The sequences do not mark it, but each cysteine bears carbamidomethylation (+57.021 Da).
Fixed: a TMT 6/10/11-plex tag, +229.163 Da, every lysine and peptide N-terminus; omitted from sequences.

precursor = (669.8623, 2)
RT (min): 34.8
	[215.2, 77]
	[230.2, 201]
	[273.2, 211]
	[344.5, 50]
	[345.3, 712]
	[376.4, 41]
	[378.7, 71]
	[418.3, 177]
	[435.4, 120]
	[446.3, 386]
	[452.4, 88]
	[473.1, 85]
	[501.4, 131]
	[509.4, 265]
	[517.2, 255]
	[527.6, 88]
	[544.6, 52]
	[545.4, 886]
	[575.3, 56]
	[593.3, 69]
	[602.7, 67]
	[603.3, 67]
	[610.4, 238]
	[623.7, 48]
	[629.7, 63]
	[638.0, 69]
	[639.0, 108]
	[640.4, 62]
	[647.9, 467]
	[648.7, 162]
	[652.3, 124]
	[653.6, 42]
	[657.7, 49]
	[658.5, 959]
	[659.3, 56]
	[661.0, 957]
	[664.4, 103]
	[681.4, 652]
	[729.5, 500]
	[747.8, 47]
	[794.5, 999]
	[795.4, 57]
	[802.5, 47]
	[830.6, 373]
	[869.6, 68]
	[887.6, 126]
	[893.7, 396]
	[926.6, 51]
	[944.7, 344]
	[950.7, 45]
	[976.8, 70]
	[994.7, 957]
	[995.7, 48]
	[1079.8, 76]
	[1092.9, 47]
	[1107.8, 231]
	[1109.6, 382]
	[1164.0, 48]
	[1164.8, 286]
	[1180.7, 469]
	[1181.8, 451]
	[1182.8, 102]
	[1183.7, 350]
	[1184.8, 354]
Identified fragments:
452.4	y4
509.4	y5 +G
610.4	y6 +T
681.4	y7 +A
794.5	y8 +I
893.7	y9 +V
994.7	y10 +T
345.3	b1 +N[Deamidated]
446.3	b2 +T
545.4	b3 +V
658.5	b4 +I
729.5	b5 +A
830.6	b6 +T
887.6	b7 +G
944.7	b8 +G
1107.8	b9 +Y
1164.8	b10 +G
215.2	y2-NH3
435.4	y4-NH3
593.3	y6-NH3
664.4	y7-NH3
640.4	b4-H2O
869.6	b7-H2O
926.6	b8-H2O
418.3	a2
802.5	a6
1079.8	a9
661.0	p-H2O(2+)
795.4	y8 M+1
995.7	y10 M+1
Possible identities: {"N[Deamidated]TVIATGGYGR": "99%"}
Calculated monoisotopic mass: 1337.7142 Da; Error: -3.1 ppm; Bond coverage: 10 of 10; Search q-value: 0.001; Protein match: Succinate dehydrogenase [ubiquinone] flavoprotein subunit, mitochondrial (Sdha, Q8K2B3); Taxon: Mus musculus; Neutral mass: 1337.710 Da

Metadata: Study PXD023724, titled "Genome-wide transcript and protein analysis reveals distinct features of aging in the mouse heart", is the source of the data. Species: Mus musculus. Whole hearts lysed in SDS buffer, reduced/alkylated, methanol/chloroform precipitated, Lys-C/trypsin digested, TMT 10-plex labelled, basic reversed-phase fractionated into 24 fractions, LC-MS/MS on Orbitrap Fusion. Sample details: strain: Diversity Outbred; material: heart; mixed in run: 10 mice of ages 6, 12 and 18 months, both sexes. Proteins were digested with trypsin. Instrument and fragmentation method: Orbitrap Fusion, CID. Low-resolution MS/MS; allow 0.5 m/z on fragment masses.